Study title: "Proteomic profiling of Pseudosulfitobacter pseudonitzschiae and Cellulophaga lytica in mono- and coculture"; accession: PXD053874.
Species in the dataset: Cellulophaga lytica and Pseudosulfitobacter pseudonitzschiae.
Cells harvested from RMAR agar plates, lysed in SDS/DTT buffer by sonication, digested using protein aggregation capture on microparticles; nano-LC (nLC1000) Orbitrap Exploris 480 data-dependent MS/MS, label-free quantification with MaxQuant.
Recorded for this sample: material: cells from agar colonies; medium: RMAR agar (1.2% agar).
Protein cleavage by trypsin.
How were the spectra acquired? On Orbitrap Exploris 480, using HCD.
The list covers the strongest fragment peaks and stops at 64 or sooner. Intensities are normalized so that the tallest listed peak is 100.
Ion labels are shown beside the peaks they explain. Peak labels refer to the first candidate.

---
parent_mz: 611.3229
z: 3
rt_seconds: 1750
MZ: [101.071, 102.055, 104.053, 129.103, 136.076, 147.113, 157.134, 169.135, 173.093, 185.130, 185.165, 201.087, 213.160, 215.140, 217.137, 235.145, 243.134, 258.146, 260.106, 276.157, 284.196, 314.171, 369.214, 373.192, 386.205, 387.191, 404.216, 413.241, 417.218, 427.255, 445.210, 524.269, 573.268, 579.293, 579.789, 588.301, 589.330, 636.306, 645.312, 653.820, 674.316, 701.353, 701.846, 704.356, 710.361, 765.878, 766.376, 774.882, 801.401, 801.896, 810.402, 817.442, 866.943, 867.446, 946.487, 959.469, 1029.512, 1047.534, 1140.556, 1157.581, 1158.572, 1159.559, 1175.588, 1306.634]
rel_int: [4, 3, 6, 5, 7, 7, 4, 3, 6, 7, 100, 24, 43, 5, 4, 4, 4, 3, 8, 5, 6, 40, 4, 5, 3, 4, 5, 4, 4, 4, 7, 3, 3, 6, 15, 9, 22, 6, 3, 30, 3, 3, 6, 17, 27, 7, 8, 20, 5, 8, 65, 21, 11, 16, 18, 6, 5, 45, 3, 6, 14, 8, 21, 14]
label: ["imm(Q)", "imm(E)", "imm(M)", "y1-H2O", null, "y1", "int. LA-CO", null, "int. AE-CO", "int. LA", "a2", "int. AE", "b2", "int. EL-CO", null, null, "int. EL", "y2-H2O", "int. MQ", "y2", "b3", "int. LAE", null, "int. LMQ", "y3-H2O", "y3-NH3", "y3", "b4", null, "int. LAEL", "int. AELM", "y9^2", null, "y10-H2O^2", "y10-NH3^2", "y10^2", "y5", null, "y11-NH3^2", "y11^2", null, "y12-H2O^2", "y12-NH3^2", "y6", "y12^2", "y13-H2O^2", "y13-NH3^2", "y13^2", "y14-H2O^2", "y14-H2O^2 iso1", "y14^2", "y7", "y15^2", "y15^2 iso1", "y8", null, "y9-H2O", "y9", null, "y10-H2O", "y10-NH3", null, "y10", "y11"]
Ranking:
1) VLAELMQTELDGKQEK (almost certain)
Mods: none
Theoretical neutral mass: 1830.9397 Da
Error: +3.9 ppm
Share of listed intensity explained: 93%
Bond coverage: 14 of 15
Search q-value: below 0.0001
Organism: Cellulophaga lytica
Observed mass: 1830.947 Da
Order taken from the database: G12-K13